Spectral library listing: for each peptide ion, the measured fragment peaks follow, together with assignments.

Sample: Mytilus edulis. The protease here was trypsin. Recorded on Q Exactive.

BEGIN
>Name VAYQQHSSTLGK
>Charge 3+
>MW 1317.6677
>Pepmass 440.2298
MZ,int,annotation
985.4904,6,
968.4709,6,y9-NH3
857.4426,12,y8
840.4178,17,y8-NH3
839.4257,9,y8-H2O
822.4095,3,
814.3447,6,
765.3550,3,
729.3874,30,y7
715.3128,3,
711.3722,6,y7-H2O
634.2612,6,
616.2953,3,
610.3044,10,y11(2+)
601.2946,5,y11-H2O(2+)
597.3300,6,
592.3290,29,y6
574.7849,10,y10(2+)
557.2653,10,
505.2958,10,y5
505.2213,3,
500.2787,5,
488.1845,5,
484.7440,28,y9-NH3(2+)
484.2520,13,y9-H2O(2+)
476.2335,8,
475.7385,8,
475.2458,3,
420.7142,7,y8-NH3(2+)
420.2288,9,
418.2657,6,y4
395.1683,6,
365.1965,3,y7(2+)
363.1664,5,int. AYQ
347.6966,8,
317.2183,13,y3
299.1709,5,
292.1284,14,int. YQ
275.1009,3,
257.1232,3,int. QQ
249.0976,6,
240.0989,4,
239.1129,3,
235.1430,5,
235.1071,8,int. AY
225.0973,6,int. HS
207.1120,28,int. AY-CO
204.1337,49,y2
186.1230,14,y2-H2O
181.0967,20,
171.1127,22,b2
157.1333,3,
147.1125,24,y1
146.0918,5,
143.1175,60,a2
141.1020,6,
141.0657,11,
136.0754,100,imm(Y)
130.0860,23,y1-NH3
129.1020,43,y1-H2O
129.0653,3,
119.0489,3,
110.0712,28,imm(H)
101.0710,19,imm(Q)
END
Posterior probability: 99%

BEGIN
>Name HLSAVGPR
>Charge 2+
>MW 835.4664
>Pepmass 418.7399
MZ,int,annotation
699.4138,30,y7
586.3292,66,y6
499.2981,6,y5
491.2573,3,
428.2620,3,y4
409.7331,3,precursor-H2O(2+)
409.2166,2,b4
391.2039,2,b4-H2O
329.1904,2,y3
312.1657,18,y3-NH3
290.1605,2,
262.1505,2,
258.1460,2,int. SAV
255.1446,9,y2-NH3
251.1497,33,b2
234.1239,2,
223.1549,56,a2
206.1276,2,
195.0746,2,
189.0866,4,
185.0917,3,
178.1338,10,
175.1190,17,y1
171.0752,2,
158.0920,3,y1-NH3
152.9254,2,
149.0223,2,
147.1124,11,
143.7731,1,
138.0658,7,
136.0754,3,
130.0858,6,
129.1020,14,
126.0541,2,
120.0804,2,
112.0867,2,imm(R-NH3)
111.6591,2,
110.0712,100,imm(H)
104.0530,3,
102.0549,4,
86.0967,31,imm(L/I)
84.0811,11,
84.0446,7,
83.0606,2,
82.4211,1,
74.0604,4,
72.0811,7,imm(V)
70.7492,1,
70.0655,24,imm(P)
60.0448,3,imm(S)
END
Posterior probability: 99%

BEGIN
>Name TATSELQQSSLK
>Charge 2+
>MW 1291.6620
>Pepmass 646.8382
MZ,int,annotation
1120.5802,55,y10
1102.5612,4,y10-H2O
1089.5315,4,
1081.4520,18,
1019.5320,54,y9
1002.5151,5,y9-NH3
935.3510,4,
933.4919,15,
932.5053,32,y8
914.4853,5,y8-H2O
895.3782,33,
803.4598,63,y7
780.3520,27,
690.3747,44,y6
673.3515,24,y6-NH3
672.3585,11,y6-H2O
638.2656,4,
589.7599,31,
562.3181,33,y5
545.2943,16,y5-NH3
544.3029,5,y5-H2O
541.2291,10,
472.2002,5,b5-H2O
454.1926,5,
446.2575,5,
434.2583,30,y4
370.2083,4,int. LQQ
347.2263,12,y3
343.1586,9,b4-H2O
333.1759,5,
318.1286,10,int. TSE
300.1153,17,int. TSE-H2O
276.1547,5,
274.1392,11,b3
260.1956,8,y2
258.1438,10,
257.1234,4,int. QQ
242.1483,5,int. LQ
240.0966,4,
229.1170,9,
228.1333,4,
226.1176,4,
217.0810,11,int. SE
213.0860,13,
201.1223,4,int. SL
199.0701,9,int. SE-H2O
197.1278,4,
189.0858,18,int. TS
185.0908,18,
175.1182,5,
173.0914,80,b2
171.0761,19,int. TS-H2O
161.0908,5,int. TS-CO
159.0910,28,
147.1121,30,y1
145.0965,100,a2
145.0850,4,
136.0747,10,
130.0859,20,y1-NH3
129.1016,49,y1-H2O
127.0861,14,
110.0708,8,
102.0548,12,imm(E)
101.0708,24,imm(Q)
END
Posterior probability: 99%